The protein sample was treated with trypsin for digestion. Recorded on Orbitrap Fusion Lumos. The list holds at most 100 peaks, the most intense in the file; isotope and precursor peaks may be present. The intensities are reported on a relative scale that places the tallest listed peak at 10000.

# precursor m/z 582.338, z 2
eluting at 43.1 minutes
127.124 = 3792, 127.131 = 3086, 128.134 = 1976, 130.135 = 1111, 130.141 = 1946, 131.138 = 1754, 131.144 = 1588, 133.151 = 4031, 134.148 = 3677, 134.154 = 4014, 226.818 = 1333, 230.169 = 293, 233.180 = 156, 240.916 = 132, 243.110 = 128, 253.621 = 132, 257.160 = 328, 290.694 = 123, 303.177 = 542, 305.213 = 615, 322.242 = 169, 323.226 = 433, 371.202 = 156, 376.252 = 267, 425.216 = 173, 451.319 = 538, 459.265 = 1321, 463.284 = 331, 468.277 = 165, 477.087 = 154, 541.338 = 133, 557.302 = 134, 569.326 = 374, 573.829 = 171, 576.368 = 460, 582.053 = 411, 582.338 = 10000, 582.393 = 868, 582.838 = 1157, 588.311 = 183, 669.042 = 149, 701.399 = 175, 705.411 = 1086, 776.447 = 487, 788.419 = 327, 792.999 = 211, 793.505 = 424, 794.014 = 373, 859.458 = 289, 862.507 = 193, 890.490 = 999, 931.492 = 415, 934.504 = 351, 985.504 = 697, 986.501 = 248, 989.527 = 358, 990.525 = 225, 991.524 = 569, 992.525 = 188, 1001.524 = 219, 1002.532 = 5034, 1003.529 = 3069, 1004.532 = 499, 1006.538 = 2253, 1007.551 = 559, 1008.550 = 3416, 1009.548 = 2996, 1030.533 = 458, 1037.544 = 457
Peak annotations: [(459.27, "y4"), (588.31, "y5 +E"), (701.40, "y6 +L"), (788.42, "y7 +S"), (376.25, "b1 +(+304.21)-A"), (463.28, "b2 +S"), (576.37, "b3 +L"), (705.41, "b4 +E"), (776.45, "b5 +A"), (890.49, "b6 +N"), (257.16, "y2-NH3"), (371.20, "y3-NH3"), (573.83, "prec-NH3++"), (582.34, "prec++"), (305.21, "whole tag"), (127.12, "reporter ion"), (127.13, "reporter ion"), (128.13, "reporter ion"), (130.14, "reporter ion"), (130.14, "reporter ion"), (131.14, "reporter ion"), (131.14, "reporter ion"), (133.15, "reporter ion"), (134.15, "reporter ion"), (134.15, "reporter ion"), (582.84, "prec++ 13C")]
Peptide call: (+304.21)-ASLEANVR
Confidence: secure
Molecular formula: C43[13C]7H87N13[15N]2O16; Monoisotopic mass: 1162.6631 Da; Bonds covered: 6 of 7; Order not shown by the fragments: V7-R8